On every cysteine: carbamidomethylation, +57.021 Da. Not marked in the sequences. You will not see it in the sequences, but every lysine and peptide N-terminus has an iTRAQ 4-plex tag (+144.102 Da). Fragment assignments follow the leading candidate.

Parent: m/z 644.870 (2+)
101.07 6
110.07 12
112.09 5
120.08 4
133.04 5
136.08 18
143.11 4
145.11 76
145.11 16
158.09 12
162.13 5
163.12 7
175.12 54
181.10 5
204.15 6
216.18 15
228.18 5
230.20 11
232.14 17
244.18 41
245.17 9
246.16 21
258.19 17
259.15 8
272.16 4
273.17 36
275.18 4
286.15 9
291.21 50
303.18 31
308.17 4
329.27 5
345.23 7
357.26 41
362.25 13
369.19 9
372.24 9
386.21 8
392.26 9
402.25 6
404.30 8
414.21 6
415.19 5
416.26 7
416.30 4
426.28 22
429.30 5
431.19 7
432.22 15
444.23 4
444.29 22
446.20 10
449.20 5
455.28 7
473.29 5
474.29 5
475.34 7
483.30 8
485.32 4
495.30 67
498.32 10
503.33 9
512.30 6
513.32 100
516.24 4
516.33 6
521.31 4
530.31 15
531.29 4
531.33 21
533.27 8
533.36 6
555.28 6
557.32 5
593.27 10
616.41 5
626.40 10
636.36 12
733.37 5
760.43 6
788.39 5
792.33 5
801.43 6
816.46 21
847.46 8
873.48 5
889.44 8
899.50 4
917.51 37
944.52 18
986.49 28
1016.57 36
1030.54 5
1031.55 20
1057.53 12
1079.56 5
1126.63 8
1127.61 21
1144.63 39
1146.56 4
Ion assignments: Imm-Q at 101.07; Imm-R-NH3 at 112.09; whole tag at 145.11; y1-NH3 at 158.09; y1 at 175.12; a1 at 245.17; y2 at 246.16; int(TGI) at 272.16; b1 at 273.17; y3-NH3 at 286.15; y3 at 303.18; b2 at 372.24; y4-H2O at 414.21; y4-NH3 at 415.19; y4 at 432.22; b3-H2O at 455.28; b3 at 473.29; b4-H2O at 512.30; y5-NH3 at 516.24; b4 at 530.31; y5 at 533.27; prec-NH3++ at 636.36; y8 at 816.46; y9-H2O at 899.50; y9 at 917.51; y10 at 1016.57
Hits: {"QVTGIITQ[+0.9840]GAR": "very strong, 99%"}
PTMs: deamidation on Q8
Calculated mass: 1287.7268 Da
Matched intensity: 32%
Cleavages seen: 9 of 10
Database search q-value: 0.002
From protein: Lactadherin (Mfge8, P21956)
Taxon: Mus musculus
Order not shown by the fragments: none

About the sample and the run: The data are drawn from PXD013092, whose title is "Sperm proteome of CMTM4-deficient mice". This one is from Mus musculus. Experimental condition: material: sperm; itraq mix: Cmtm4 knockout and wild type. The sample was digested using trypsin. Instrument for these spectra: Q Exactive.